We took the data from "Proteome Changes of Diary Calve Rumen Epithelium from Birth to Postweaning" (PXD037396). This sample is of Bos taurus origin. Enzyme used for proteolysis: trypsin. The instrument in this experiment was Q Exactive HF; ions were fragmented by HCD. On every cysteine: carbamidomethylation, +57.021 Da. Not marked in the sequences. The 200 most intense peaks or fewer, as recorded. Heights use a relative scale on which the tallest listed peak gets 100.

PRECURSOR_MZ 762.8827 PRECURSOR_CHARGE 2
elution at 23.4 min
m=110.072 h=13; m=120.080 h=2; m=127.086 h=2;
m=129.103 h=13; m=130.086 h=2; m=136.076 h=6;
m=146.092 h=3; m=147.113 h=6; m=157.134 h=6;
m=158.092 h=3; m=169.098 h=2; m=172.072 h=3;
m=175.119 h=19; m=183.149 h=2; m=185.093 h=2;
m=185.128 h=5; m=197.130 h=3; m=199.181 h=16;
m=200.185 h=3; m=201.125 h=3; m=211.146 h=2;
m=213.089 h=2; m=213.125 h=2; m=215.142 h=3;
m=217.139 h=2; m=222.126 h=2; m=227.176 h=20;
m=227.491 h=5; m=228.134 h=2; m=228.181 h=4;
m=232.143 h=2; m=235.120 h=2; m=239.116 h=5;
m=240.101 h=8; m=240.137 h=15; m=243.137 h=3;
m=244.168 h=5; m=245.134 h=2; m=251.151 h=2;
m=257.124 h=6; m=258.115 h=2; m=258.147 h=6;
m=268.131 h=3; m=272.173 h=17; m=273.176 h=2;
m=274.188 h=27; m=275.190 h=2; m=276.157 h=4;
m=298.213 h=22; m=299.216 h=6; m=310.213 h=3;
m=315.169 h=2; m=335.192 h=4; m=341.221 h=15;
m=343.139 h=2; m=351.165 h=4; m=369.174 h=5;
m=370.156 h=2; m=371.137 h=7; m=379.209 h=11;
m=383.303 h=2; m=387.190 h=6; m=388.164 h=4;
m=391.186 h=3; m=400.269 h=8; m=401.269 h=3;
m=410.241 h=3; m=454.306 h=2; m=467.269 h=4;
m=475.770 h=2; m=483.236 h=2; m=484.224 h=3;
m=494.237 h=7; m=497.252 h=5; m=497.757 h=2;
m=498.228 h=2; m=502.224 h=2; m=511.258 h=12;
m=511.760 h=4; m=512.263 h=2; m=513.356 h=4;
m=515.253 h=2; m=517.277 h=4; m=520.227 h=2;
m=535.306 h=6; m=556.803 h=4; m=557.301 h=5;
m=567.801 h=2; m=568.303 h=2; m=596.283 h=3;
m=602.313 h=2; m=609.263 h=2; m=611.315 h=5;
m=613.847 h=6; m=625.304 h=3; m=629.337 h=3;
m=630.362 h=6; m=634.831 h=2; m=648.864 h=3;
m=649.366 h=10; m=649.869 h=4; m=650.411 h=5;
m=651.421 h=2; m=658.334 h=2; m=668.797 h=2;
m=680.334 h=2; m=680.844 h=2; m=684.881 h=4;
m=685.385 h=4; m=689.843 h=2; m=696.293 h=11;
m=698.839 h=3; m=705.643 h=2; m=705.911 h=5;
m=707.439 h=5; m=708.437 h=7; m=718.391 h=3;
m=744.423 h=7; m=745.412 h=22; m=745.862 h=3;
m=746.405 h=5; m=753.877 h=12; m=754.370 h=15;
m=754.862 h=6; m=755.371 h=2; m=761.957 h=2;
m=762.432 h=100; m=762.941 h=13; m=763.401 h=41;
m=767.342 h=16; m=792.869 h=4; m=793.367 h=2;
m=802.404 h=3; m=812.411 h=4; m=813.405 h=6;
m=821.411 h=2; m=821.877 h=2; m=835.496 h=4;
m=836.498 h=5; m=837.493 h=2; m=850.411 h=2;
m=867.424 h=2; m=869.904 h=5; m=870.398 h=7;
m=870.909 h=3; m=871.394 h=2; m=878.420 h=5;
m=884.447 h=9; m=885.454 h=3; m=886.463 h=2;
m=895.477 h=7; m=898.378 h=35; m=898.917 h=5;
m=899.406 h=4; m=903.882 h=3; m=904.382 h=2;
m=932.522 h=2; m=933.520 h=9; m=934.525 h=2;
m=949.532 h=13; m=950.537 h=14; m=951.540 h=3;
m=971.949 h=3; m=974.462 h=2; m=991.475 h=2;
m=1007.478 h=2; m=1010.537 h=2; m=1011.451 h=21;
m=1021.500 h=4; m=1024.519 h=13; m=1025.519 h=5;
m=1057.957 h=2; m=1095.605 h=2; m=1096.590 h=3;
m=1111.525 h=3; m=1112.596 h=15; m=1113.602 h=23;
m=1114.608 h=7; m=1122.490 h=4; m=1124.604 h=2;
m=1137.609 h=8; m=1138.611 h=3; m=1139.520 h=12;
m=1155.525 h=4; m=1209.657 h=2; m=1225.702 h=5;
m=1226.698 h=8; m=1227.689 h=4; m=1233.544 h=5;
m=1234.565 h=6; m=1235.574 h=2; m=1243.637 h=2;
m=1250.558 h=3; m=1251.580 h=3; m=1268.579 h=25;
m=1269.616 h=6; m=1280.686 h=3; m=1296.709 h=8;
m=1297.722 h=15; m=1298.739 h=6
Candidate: QQMLEQHLQDVR, confident, 99%
Calculated monoisotopic mass: 1523.7515 Da; Intensity explained: 16%; Neutral mass: 1523.751 Da; Residues whose order the peaks leave open: Q6-H7, Q9-D10
Interpreted peaks: 110.072 [H immonium]; 158.092 [y1-17]; 175.119 [y1]; 239.116 [b2-18]; 240.101 [b2-17]; 257.124 [b2]; 274.188 [y2]; 275.190 [y2 13C]; 370.156 [b3-18]; 371.137 [b3-17]; 388.164 [b3]; 483.236 [b4-18]; 484.224 [b4-17]; 517.277 [y4]; 630.362 [y5]; 634.831 [y10^2+]; 689.843 [y11-18^2+]; 753.877 [precursor-18^2+]; 754.370 [precursor-17^2+]; 895.477 [y7]; 991.475 [b8-17]; 1007.478 [y8-17]; 1024.519 [y8]; 1025.519 [y8 13C]; 1137.609 [y9]; 1138.611 [y9 13C]; 1233.544 [b10-18]; 1234.565 [b10-17]; 1235.574 [b10-17 13C]; 1251.580 [b10]
Apparently also in the isolation window: EKEQLMASDDFGR/2 at m/z 763.35, with 232.143 [y2]; 258.147 [b2]; 379.209 [y3]; 387.190 [b3]; 494.237 [y4]; 609.263 [y5]; 696.293 [y6]; 898.378 [y8]; 1139.520 [y10]